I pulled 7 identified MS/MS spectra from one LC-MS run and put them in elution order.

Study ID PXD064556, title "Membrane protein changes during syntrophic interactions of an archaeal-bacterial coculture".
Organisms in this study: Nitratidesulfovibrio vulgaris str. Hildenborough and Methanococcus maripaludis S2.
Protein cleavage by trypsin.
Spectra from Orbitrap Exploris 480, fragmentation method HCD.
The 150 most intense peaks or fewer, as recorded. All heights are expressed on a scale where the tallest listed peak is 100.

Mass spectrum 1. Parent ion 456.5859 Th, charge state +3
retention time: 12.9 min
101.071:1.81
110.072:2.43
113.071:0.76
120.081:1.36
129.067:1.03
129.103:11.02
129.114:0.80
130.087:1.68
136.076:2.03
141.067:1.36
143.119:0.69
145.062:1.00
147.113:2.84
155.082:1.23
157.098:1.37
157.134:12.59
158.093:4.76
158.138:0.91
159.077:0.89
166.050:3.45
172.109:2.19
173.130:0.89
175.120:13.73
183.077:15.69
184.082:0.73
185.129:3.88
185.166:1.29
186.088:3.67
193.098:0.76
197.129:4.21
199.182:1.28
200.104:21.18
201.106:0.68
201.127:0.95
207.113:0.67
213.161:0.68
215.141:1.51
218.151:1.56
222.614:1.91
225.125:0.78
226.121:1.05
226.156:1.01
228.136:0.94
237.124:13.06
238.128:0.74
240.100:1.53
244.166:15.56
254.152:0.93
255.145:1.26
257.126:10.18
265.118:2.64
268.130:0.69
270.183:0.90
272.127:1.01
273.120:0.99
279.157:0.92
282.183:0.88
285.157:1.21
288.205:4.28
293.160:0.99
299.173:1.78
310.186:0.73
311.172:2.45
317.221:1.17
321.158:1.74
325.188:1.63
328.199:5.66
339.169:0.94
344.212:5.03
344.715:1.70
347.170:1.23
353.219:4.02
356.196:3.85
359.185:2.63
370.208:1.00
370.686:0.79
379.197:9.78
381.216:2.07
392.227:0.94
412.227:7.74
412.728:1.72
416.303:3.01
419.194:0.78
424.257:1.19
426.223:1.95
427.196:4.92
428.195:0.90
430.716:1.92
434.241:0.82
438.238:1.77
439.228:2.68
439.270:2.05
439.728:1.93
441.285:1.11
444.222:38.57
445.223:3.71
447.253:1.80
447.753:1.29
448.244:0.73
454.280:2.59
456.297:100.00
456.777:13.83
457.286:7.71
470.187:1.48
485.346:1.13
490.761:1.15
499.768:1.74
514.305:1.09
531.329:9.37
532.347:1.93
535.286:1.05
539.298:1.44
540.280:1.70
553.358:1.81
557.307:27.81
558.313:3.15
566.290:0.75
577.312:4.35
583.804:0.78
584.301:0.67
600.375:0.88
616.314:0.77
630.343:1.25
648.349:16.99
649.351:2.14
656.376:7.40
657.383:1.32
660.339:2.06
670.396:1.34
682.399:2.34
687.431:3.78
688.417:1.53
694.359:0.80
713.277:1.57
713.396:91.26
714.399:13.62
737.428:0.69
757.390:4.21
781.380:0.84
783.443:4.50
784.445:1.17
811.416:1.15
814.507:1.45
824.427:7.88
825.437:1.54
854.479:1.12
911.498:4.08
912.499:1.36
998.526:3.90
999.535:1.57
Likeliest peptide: ALNASGATEVHVAK
Confidence: 0.90
Elemental formula: C58H98N18O20; Residues the ladder does not order: A1-L2, E9-V10
What each peak is:
147.113 → y1
218.151 → y2
317.221 → y3
454.280 → y4
682.399 → y6
783.443 → y7
392.227 → y7++
854.479 → y8
911.498 → y9
998.526 → y10
499.768 → y10++
535.286 → y11++
185.129 → b2
299.173 → b3
370.208 → b4
129.103 → y1-H2O
130.087 → y1-NH3
201.127 → y2-NH3
447.253 → y9-H2O++
490.761 → y10-H2O++
583.804 → y12-NH3++
439.228 → b5-H2O
157.134 → a2
110.072 → imm H
158.138 → a2 isotope
447.753 → y9-H2O++ isotope
584.301 → y12-NH3++ isotope
784.445 → y7 isotope
912.499 → y9 isotope
999.535 → y10 isotope
Further peaks fit a co-eluting peptide: AQGVLPGDR, charge 2, m/z 456.75; its peaks: y1 175.120, b2 200.104, b3 257.126, y3 347.170, b4 356.196, y4 444.222, y5 557.307, y6 656.376, y7 713.396

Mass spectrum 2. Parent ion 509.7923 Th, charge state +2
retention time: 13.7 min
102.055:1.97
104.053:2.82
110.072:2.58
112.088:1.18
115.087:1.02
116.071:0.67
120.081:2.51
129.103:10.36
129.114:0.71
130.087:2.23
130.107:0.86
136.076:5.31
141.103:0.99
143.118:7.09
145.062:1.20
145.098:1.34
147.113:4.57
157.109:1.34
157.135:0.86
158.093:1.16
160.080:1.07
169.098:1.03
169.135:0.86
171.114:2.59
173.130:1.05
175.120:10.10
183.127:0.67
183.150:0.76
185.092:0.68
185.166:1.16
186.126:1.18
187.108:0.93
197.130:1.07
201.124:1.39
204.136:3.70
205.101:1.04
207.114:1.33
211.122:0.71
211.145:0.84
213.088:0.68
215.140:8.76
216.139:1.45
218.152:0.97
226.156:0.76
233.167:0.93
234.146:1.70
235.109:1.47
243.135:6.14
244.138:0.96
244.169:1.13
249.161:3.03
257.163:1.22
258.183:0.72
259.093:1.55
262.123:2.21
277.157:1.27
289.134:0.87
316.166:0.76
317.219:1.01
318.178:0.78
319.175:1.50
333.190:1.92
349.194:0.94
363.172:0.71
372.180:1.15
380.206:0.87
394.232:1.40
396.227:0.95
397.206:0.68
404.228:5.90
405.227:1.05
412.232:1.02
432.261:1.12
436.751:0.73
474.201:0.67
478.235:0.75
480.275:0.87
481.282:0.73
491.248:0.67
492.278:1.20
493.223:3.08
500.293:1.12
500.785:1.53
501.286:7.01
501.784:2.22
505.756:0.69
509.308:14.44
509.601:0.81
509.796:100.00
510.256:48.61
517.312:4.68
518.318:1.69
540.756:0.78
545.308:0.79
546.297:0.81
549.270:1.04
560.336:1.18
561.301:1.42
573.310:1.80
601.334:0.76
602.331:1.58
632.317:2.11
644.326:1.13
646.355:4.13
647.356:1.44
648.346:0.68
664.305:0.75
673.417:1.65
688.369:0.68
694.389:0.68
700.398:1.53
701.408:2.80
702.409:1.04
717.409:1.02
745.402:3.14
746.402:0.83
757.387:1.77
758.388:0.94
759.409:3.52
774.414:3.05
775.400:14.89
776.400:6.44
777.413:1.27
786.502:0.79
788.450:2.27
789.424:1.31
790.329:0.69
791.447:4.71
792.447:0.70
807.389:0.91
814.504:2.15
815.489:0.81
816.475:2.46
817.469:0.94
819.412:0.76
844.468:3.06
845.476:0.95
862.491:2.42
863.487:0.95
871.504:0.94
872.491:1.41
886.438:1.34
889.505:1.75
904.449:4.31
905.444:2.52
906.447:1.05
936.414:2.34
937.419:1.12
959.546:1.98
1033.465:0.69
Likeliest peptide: RAPGSYLVR
Confidence: 0.90
Elemental formula: C45H75N15O12; Residues the ladder does not order: G4-Y6
What each peak is:
175.120 → y1
694.389 → y6
791.447 → y7
396.227 → y7++
862.491 → y8
632.317 → b6
745.402 → b7
844.468 → b8
157.109 → y1-H2O
158.093 → y1-NH3
257.163 → y2-NH3
774.414 → y7-NH3
211.122 → b2-NH3
129.114 → a1
717.409 → a7
816.475 → a8
500.785 → prec-H2O++
501.286 → prec-NH3++
509.796 → prec++
112.088 → imm R-NH3
136.076 → imm Y
501.784 → prec-NH3++ isotope
746.402 → b7 isotope
792.447 → y7 isotope
845.476 → b8 isotope
863.487 → y8 isotope
Further peaks fit a co-eluting peptide: LEEEIASAR, charge 2, m/z 509.27; its peaks: b2 243.135, y3 333.190, b3 372.180, y4 404.228, y5 517.312, y6 646.355, y7 775.400

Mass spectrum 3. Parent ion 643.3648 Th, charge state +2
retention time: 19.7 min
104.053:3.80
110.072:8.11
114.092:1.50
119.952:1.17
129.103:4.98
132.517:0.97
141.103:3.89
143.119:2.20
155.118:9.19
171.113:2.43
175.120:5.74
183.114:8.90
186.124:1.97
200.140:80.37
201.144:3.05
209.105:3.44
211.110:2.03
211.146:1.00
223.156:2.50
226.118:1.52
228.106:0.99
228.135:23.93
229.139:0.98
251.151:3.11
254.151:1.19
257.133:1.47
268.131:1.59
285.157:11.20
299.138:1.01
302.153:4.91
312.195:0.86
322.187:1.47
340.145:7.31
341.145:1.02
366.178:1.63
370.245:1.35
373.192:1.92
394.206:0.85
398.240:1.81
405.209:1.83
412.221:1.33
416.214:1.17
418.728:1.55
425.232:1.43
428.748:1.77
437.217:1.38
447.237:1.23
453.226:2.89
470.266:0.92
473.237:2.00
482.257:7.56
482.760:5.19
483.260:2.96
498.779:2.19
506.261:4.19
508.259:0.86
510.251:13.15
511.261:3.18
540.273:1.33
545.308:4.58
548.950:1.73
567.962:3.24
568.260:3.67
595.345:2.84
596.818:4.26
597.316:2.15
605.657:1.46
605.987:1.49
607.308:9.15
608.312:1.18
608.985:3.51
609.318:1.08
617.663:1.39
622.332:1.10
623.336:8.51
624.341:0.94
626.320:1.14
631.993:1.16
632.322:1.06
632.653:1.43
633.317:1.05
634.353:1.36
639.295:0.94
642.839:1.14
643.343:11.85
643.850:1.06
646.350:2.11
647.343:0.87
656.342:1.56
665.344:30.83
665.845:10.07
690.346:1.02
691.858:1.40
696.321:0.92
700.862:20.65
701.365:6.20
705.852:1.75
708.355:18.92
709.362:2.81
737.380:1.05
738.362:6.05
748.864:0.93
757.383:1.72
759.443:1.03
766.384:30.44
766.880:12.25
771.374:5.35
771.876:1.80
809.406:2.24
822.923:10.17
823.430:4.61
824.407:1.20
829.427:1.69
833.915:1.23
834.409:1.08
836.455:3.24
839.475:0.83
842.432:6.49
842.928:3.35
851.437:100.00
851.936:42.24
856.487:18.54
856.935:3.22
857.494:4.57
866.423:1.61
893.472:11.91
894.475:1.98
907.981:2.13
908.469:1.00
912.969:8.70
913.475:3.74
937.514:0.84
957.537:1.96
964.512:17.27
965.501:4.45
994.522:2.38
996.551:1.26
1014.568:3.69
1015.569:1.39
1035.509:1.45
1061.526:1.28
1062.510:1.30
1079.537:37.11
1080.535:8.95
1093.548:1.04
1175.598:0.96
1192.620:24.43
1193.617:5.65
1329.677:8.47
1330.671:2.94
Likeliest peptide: ASIGTPLTPTATR
Confidence: 0.90
Elemental formula: C55H96N16O19; Residues the ladder does not order: A1-I3, P9-T12
What each peak is:
175.120 → y1
545.308 → y5
646.350 → y6
759.443 → y7
856.487 → y8
428.748 → y8++
957.537 → y9
1014.568 → y10
839.475 → y8-NH3
470.266 → y9-H2O++
996.551 → y10-H2O
498.779 → y10-H2O++
254.151 → b3-H2O
412.221 → b5-H2O
634.353 → prec-H2O++
857.494 → y8 isotope
1015.569 → y10 isotope
Further peaks fit a co-eluting peptide: NIGIMAHIDAGKTTTTER, charge 3, m/z 643.67; its peaks: b2 228.135, b3 285.157, b4 398.240, y3 405.209, y4 506.261, y5 607.308, y6 708.355, b7 737.380, y8 893.472, y9 964.512, y10 1079.537, b11 1093.548, y11 1192.620, y12 1329.677

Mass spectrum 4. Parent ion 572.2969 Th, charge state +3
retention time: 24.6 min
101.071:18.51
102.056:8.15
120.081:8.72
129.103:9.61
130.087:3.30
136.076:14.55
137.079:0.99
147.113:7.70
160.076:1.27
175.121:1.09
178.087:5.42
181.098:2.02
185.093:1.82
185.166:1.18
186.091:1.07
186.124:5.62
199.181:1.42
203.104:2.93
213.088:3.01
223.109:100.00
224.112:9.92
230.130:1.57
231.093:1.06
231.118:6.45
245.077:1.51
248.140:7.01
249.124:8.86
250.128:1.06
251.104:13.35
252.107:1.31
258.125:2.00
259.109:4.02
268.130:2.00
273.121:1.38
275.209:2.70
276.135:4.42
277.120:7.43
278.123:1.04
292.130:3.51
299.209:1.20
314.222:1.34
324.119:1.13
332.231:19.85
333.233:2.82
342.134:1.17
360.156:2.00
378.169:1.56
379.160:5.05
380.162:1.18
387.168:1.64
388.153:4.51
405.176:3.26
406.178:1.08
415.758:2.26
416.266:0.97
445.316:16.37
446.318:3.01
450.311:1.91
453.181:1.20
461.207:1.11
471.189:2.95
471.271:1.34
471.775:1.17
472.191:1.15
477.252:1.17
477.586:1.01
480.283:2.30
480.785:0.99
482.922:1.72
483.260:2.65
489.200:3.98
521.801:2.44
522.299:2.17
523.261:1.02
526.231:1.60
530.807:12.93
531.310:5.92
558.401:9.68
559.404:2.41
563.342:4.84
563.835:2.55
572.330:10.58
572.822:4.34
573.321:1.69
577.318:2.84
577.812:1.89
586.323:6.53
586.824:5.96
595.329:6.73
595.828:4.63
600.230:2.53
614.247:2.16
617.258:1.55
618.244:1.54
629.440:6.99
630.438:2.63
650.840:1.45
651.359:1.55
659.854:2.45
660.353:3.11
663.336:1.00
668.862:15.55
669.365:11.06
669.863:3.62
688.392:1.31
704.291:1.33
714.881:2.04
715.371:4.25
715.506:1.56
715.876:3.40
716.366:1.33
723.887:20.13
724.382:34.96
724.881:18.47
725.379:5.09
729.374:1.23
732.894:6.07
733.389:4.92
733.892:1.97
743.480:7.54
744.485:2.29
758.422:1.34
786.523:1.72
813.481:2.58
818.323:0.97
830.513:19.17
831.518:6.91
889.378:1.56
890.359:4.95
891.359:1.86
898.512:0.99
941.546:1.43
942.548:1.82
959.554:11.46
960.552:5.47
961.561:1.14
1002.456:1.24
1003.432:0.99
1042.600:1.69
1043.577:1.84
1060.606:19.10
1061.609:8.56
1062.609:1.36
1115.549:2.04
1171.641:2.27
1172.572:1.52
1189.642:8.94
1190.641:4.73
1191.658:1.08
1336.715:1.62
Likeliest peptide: SYQFETESNALIGKK
Confidence: 0.99
Elemental formula: C76H119N19O26; Residues the ladder does not order: S1-Y2
What each peak is:
147.113 → y1
275.209 → y2
332.231 → y3
445.316 → y4
558.401 → y5
629.440 → y6
743.480 → y7
830.513 → y8
415.758 → y8++
959.554 → y9
480.283 → y9++
1060.606 → y10
530.807 → y10++
1189.642 → y11
595.329 → y11++
1336.715 → y12
668.862 → y12++
732.894 → y13++
251.104 → b2
379.160 → b3
526.231 → b4
129.103 → y1-H2O
130.087 → y1-NH3
314.222 → y3-H2O
813.481 → y8-NH3
941.546 → y9-H2O
471.271 → y9-H2O++
1042.600 → y10-H2O
1043.577 → y10-NH3
521.801 → y10-H2O++
1171.641 → y11-H2O
586.323 → y11-H2O++
659.854 → y12-H2O++
660.353 → y12-NH3++
723.887 → y13-H2O++
724.382 → y13-NH3++
223.109 → a2
186.124 → int. GK
248.140 → int. QF-CO
249.124 → int. FE-CO
259.109 → int. FE-H2O
273.121 → int. SNA
276.135 → int. QF
277.120 → int. FE
292.130 → int. YQ
299.209 → int. IGK
360.156 → int. FET-H2O
378.169 → int. FET
387.168 → int. QFE-H2O
405.176 → int. QFE
101.071 → imm Q
102.056 → imm E
120.081 → imm F
136.076 → imm Y
137.079 → imm Y isotope
224.112 → a2 isotope
250.128 → int. FE-CO isotope
252.107 → b2 isotope
278.123 → int. FE isotope
333.233 → y3 isotope
380.162 → b3 isotope
406.178 → int. QFE isotope
446.318 → y4 isotope
471.775 → y9-H2O++ isotope
480.785 → y9++ isotope
522.299 → y10-H2O++ isotope
531.310 → y10++ isotope
559.404 → y5 isotope
586.824 → y11-H2O++ isotope
595.828 → y11++ isotope
630.438 → y6 isotope
669.365 → y12++ isotope
669.863 → y12++ 2nd isotope
724.881 → y13-NH3++ isotope
725.379 → y13-NH3++ 2nd isotope
744.485 → y7 isotope
831.518 → y8 isotope
960.552 → y9 isotope
961.561 → y9 2nd isotope
1061.609 → y10 isotope
1062.609 → y10 2nd isotope
1190.641 → y11 isotope

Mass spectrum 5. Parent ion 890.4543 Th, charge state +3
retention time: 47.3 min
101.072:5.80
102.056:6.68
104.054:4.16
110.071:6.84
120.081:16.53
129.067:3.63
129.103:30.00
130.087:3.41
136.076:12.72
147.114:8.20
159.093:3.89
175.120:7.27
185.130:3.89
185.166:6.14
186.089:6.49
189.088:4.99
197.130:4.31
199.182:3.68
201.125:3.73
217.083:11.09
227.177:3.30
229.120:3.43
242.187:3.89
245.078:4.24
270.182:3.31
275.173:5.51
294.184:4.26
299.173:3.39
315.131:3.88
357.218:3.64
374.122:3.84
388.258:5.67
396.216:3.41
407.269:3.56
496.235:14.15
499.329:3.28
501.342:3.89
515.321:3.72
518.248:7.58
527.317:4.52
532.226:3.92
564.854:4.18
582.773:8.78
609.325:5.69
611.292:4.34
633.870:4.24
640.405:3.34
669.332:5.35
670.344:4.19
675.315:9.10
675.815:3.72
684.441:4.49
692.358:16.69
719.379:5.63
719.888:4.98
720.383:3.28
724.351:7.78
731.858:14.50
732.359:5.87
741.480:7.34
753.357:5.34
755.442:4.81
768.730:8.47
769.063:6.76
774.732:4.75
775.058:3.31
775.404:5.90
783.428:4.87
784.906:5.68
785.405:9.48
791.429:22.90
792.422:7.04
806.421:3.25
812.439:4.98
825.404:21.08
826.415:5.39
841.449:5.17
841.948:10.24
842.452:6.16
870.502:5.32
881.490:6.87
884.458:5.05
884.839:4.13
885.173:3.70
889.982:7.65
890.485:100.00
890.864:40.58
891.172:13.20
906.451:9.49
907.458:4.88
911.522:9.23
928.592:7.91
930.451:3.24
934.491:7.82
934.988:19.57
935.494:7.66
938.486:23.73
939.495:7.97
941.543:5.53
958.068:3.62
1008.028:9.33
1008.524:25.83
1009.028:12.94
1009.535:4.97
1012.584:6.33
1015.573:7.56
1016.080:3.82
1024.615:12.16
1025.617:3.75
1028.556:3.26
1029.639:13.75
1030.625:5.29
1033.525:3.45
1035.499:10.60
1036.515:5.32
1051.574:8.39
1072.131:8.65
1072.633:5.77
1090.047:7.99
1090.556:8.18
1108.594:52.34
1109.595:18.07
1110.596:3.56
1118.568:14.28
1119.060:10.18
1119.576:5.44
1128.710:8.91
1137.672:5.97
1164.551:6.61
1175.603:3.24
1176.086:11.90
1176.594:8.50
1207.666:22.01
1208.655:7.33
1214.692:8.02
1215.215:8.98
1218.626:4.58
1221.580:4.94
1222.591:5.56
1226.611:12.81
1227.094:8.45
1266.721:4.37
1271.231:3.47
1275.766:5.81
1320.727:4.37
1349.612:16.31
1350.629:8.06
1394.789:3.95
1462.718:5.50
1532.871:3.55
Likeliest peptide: HIGGMPVVDEEGQLVGIITDSDIFK
Confidence: 0.90
Elemental formula: C118H189N29O39S; Residues the ladder does not order: H1-M5, P6-V7, S21-D22
What each peak is:
147.114 → y1
294.184 → y2
407.269 → y3
609.325 → y5
724.351 → y6
825.404 → y7
938.486 → y8
1051.574 → y9
1108.594 → y10
1207.666 → y11
1320.727 → y12
496.235 → b5
692.358 → b7
791.429 → b8
396.216 → b8++
906.451 → b9
1035.499 → b10
518.248 → b10++
1164.551 → b11
582.773 → b11++
1221.580 → b12
611.292 → b12++
1349.612 → b13
675.315 → b13++
1462.718 → b14
731.858 → b14++
129.103 → y1-H2O
130.087 → y1-NH3
884.458 → prec-H2O+++
270.182 → int. LVG
299.173 → int. GQL
315.131 → int. EGQ
374.122 → int. DEE
101.072 → imm Q
102.056 → imm E
104.054 → imm M
110.071 → imm H
120.081 → imm F
675.815 → b13++ isotope
732.359 → b14++ isotope
907.458 → b9 isotope
939.495 → y8 isotope
1109.595 → y10 isotope
1110.596 → y10 2nd isotope
1222.591 → b12 isotope

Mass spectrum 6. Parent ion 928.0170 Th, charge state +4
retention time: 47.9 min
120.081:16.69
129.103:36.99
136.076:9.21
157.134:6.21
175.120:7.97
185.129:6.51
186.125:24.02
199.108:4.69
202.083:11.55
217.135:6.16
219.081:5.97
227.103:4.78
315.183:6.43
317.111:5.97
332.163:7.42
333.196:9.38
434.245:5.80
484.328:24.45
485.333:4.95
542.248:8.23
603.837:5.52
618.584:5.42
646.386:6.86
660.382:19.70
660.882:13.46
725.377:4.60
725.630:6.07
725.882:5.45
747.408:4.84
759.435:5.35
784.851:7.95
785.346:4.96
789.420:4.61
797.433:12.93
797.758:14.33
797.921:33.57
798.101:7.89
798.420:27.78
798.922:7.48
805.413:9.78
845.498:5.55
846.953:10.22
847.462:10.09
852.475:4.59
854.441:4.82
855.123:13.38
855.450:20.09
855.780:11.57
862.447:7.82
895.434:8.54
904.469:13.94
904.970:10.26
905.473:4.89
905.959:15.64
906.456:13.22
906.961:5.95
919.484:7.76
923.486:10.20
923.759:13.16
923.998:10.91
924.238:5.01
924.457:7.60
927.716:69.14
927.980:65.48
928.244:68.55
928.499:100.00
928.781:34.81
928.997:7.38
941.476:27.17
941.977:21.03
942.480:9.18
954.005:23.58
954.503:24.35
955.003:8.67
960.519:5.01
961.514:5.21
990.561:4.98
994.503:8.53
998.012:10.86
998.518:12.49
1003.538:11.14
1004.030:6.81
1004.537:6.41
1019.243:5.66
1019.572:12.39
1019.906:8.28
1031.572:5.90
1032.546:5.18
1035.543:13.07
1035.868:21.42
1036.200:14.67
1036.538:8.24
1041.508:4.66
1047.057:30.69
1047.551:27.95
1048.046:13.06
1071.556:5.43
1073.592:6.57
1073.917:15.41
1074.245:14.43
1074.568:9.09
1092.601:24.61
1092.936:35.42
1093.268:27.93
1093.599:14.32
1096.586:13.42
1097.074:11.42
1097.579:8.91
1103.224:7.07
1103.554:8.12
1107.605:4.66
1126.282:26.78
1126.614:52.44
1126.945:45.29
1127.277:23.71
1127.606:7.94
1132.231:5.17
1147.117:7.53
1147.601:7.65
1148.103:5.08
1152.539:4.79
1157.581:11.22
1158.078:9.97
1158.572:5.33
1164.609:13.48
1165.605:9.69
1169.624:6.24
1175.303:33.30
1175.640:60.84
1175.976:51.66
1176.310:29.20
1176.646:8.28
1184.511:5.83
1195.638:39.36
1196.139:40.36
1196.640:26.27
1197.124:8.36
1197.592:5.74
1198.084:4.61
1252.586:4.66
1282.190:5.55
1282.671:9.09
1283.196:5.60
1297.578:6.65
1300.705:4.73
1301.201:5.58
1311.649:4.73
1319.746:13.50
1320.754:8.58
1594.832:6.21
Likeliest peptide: GKFTGYSLRVPIPTVSVVDFTAILERDATTEGLR
Confidence: 0.90
Elemental formula: C167H270N44O51; Residues the ladder does not order: G1-K2, S7-L8, R9-V10, F20-D27, A28-L33
What each peak is:
175.120 → y1
747.408 → y7
846.953 → y15++
904.469 → y16++
954.005 → y17++
1003.538 → y18++
1047.057 → y19++
1096.586 → y20++
1147.117 → y21++
1195.638 → y22++
797.433 → y22+++
1300.705 → y24++
1019.243 → y28+++
1073.592 → y29+++
1092.601 → y30+++
1126.282 → y31+++
1175.303 → y32+++
186.125 → b2
333.196 → b3
434.245 → b4
854.441 → b8
603.837 → b11++
1319.746 → b12
660.382 → b12++
759.435 → b14++
852.475 → b16++
315.183 → b3-H2O
923.759 → prec-NH3++++
157.134 → int. AI-CO
185.129 → int. AI
199.108 → int. PT
120.081 → imm F
136.076 → imm Y
660.882 → b12++ isotope
847.462 → y15++ isotope
904.970 → y16++ isotope
905.473 → y16++ 2nd isotope
954.503 → y17++ isotope
955.003 → y17++ 2nd isotope
1019.572 → y28+++ isotope
1019.906 → y28+++ 2nd isotope
1047.551 → y19++ isotope
1048.046 → y19++ 2nd isotope
1073.917 → y29+++ isotope
1074.245 → y29+++ 2nd isotope
1092.936 → y30+++ isotope
1093.268 → y30+++ 2nd isotope
1093.599 → y30+++ 3rd isotope
1126.614 → y31+++ isotope
1126.945 → y31+++ 2nd isotope
1127.277 → y31+++ 3rd isotope
1175.640 → y32+++ isotope
1175.976 → y32+++ 2nd isotope
1176.310 → y32+++ 3rd isotope
1196.139 → y22++ isotope
1196.640 → y22++ 2nd isotope
1301.201 → y24++ isotope
1320.754 → b12 isotope

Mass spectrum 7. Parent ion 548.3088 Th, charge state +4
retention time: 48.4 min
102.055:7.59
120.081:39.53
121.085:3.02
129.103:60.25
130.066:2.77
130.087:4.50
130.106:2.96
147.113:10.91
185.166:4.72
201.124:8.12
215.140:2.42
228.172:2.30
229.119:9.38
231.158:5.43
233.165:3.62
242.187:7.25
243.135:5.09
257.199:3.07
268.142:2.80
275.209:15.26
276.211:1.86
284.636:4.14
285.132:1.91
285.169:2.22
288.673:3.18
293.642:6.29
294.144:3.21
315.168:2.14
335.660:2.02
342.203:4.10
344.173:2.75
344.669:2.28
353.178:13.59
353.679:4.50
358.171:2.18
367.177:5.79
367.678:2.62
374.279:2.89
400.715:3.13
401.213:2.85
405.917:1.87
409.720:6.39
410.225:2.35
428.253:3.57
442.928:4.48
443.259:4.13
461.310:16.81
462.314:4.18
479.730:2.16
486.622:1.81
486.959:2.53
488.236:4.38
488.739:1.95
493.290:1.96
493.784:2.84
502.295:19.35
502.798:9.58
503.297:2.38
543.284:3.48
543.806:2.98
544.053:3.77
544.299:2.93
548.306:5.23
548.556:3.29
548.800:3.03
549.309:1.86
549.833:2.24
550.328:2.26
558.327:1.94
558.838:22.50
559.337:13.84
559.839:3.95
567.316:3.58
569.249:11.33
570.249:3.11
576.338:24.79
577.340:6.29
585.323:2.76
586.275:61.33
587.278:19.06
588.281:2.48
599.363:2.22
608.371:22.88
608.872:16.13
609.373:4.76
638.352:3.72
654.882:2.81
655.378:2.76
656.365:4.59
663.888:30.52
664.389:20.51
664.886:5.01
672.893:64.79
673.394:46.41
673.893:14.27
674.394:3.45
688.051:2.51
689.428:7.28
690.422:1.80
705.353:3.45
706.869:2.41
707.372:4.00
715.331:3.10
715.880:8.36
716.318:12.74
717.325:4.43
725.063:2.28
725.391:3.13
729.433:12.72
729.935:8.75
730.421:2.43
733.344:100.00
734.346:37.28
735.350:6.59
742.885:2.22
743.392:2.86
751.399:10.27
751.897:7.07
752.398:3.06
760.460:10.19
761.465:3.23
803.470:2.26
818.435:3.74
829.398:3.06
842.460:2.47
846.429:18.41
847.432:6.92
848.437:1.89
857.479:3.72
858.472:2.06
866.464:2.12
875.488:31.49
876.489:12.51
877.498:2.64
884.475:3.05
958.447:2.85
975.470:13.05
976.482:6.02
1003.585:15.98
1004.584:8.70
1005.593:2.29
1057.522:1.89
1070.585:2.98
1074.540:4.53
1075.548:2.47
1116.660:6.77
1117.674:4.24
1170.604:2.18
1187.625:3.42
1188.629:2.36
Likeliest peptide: QRWDFIEVLKDALDSVKK
Confidence: 0.99
Elemental formula: C100H160N26O29; Residues the ladder does not order: W3-D4
What each peak is:
147.113 → y1
275.209 → y2
374.279 → y3
461.310 → y4
231.158 → y4++
576.338 → y5
288.673 → y5++
689.428 → y6
760.460 → y7
875.488 → y8
1003.585 → y9
502.295 → y9++
1116.660 → y10
558.838 → y10++
608.371 → y11++
405.917 → y11+++
672.893 → y12++
729.433 → y13++
486.622 → y13+++
688.051 → y17+++
285.169 → b2
586.275 → b4
293.642 → b4++
733.344 → b5
367.177 → b5++
846.429 → b6
975.470 → b7
488.236 → b7++
1074.540 → b8
1187.625 → b9
715.880 → b11++
751.399 → b12++
129.103 → y1-H2O
130.087 → y1-NH3
257.199 → y2-H2O
558.327 → y5-H2O
857.479 → y8-H2O
493.290 → y9-H2O++
493.784 → y9-NH3++
550.328 → y10-NH3++
599.363 → y11-H2O++
663.888 → y12-H2O++
268.142 → b2-NH3
569.249 → b4-NH3
284.636 → b4-H2O++
715.331 → b5-H2O
716.318 → b5-NH3
358.171 → b5-H2O++
829.398 → b6-NH3
958.447 → b7-NH3
479.730 → b7-NH3++
1057.522 → b8-NH3
1170.604 → b9-NH3
706.869 → b11-H2O++
742.885 → b12-NH3++
705.353 → a5
818.435 → a6
543.806 → prec-H2O++++
544.053 → prec-NH3++++
548.306 → prec++++
201.124 → int. EV-CO
215.140 → int. IE-CO
228.172 → int. VK
229.119 → int. EV
242.187 → int. LK
243.135 → int. IE
315.168 → int. KDA
342.203 → int. IEV
428.253 → int. LKDA
102.055 → imm E
120.081 → imm F
121.085 → imm F isotope
130.106 → y1-H2O isotope
276.211 → y2 isotope
294.144 → b4++ isotope
367.678 → b5++ isotope
462.314 → y4 isotope
486.959 → y13+++ isotope
488.739 → b7++ isotope
502.798 → y9++ isotope
503.297 → y9++ 2nd isotope
544.299 → prec-NH3++++ isotope
548.556 → prec++++ isotope
559.337 → y10++ isotope
559.839 → y10++ 2nd isotope
570.249 → b4-NH3 isotope
577.340 → y5 isotope
587.278 → b4 isotope
588.281 → b4 2nd isotope
608.872 → y11++ isotope
609.373 → y11++ 2nd isotope
664.389 → y12-H2O++ isotope
664.886 → y12-H2O++ 2nd isotope
673.394 → y12++ isotope
673.893 → y12++ 2nd isotope
674.394 → y12++ 3rd isotope
707.372 → b11-H2O++ isotope
717.325 → b5-NH3 isotope
729.935 → y13++ isotope
734.346 → b5 isotope
735.350 → b5 2nd isotope
743.392 → b12-NH3++ isotope
751.897 → b12++ isotope
752.398 → b12++ 2nd isotope
761.465 → y7 isotope
847.432 → b6 isotope
848.437 → b6 2nd isotope
876.489 → y8 isotope
877.498 → y8 2nd isotope
976.482 → b7 isotope
1004.584 → y9 isotope
1005.593 → y9 2nd isotope
1075.548 → b8 isotope
1188.629 → b9 isotope